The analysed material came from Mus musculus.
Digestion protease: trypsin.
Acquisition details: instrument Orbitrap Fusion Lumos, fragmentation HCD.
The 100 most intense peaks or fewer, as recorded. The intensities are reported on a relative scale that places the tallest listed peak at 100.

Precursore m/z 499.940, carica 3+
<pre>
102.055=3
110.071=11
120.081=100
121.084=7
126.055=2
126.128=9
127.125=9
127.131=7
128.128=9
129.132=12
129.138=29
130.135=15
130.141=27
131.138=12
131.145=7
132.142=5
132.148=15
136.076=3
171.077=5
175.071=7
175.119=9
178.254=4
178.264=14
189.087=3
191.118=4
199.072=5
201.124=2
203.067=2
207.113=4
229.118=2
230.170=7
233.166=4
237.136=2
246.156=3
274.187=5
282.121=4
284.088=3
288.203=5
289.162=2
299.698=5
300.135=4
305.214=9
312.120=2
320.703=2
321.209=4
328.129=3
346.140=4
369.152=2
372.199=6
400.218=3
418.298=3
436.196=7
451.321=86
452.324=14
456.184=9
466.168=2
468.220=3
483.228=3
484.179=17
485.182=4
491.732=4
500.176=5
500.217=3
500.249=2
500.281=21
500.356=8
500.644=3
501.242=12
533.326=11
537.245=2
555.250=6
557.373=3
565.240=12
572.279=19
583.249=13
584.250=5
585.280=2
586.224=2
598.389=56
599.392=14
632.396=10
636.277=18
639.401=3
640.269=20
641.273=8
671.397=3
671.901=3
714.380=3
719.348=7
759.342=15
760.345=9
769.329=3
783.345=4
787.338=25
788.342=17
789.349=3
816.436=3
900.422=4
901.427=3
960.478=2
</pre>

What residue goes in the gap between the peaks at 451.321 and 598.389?
Observed difference: 147.068. Matching residue: phenylalanine (F). Residue mass: 147.068.

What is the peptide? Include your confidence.
DSSGHVGFIFK[TMTpro] (99%)

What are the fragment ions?
H immonium 110.071 | F immonium 120.081 | F immonium 13C 121.084 | reporter ion 126.128 | reporter ion 127.125 | reporter ion 127.131 | reporter ion 128.128 | reporter ion 129.132 | reporter ion 129.138 | reporter ion 130.135 | reporter ion 130.141 | reporter ion 131.138 | reporter ion 131.145 | reporter ion 132.142 | reporter ion 132.148 | a2 175.071 | b2 203.067 | internal HV 237.136 | internal SGH 282.121 | y2++ 299.698 | cleaved tag 305.214 | internal SSGH 369.152 | y1 451.321 | y1 13C 452.324 | a5 456.184 | b5-H2O 466.168 | b5 484.179 | b5 13C 485.182 | a6 555.250 | b6-H2O 565.240 | b6 583.249 | b6 13C 584.250 | y2 598.389 | y2 13C 599.392 | b7 640.269 | b7 13C 641.273 | a8 759.342 | a8 13C 760.345 | b8-H2O 769.329 | b8 787.338 | b8 13C 788.342 | b8 13C2 789.349 | b9 900.422 | b9 13C 901.427

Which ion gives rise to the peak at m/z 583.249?
At m/z 583.249 the ion is b6, which denotes the first 6 residues (DSSGHV), charge 1+.

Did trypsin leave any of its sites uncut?
Zero.